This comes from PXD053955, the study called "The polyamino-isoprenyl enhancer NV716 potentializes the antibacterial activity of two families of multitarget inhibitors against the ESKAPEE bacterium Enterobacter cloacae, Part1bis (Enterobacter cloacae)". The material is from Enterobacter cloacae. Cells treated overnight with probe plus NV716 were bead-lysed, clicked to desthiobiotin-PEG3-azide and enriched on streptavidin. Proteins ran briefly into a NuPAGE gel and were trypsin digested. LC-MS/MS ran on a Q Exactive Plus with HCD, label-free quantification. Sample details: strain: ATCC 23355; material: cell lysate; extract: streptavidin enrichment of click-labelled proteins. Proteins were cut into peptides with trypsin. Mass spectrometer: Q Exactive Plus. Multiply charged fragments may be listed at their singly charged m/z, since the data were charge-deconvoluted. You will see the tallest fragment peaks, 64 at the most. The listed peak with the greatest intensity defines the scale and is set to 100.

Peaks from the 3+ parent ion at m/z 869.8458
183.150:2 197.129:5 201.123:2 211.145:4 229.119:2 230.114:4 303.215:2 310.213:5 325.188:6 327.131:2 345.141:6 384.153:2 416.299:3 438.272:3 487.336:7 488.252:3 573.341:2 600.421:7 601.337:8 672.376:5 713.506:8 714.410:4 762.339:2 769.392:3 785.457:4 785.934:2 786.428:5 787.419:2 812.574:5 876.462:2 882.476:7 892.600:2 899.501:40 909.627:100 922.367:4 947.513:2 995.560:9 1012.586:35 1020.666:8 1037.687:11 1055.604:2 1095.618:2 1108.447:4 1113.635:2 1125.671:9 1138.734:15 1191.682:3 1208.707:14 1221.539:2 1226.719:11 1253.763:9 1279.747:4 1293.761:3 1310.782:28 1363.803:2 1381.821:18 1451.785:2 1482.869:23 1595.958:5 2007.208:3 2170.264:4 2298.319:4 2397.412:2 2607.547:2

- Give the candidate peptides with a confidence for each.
  - IPVQYLANLLTAGDTQPVLLALKR: 0.95

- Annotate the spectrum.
  183.150 [a2] | 197.129 [internal-PV] | 211.145 [b2] | 230.114 [internal-TQ] | 303.215 [y2] | 310.213 [b3] | 325.188 [internal-PVQ] | 327.131 [internal-DTQ-H2O] | 345.141 [internal-DTQ] | 416.299 [y3] | 438.272 [b4] | 487.336 [y4] | 488.252 [internal-PVQY] | 573.341 [a5] | 600.421 [y5] | 601.337 [b5] | 672.376 [internal-PVQYLA] | 713.506 [y6] | 785.457 [b7] | 812.574 [y7] | 882.476 [b8-NH3] | 892.600 [y8-NH3] | 899.501 [b8] | 909.627 [y8] | 995.560 [b9-NH3] | 1012.586 [b9] | 1020.666 [y9-NH3] | 1037.687 [y9] | 1125.671 [b10] | 1138.734 [y10] | 1208.707 [b11-H2O] | 1226.719 [b11] | 1253.763 [y11] | 1279.747 [b12-H2O] | 1293.761 [y12-NH3] | 1310.782 [y12] | 1363.803 [y13-H2O] | 1381.821 [y13] | 1451.785 [b14-H2O] | 1482.869 [y14] | 1595.958 [y15] | 2007.208 [y19] | 2170.264 [y20] | 2298.319 [y21] | 2397.412 [y22]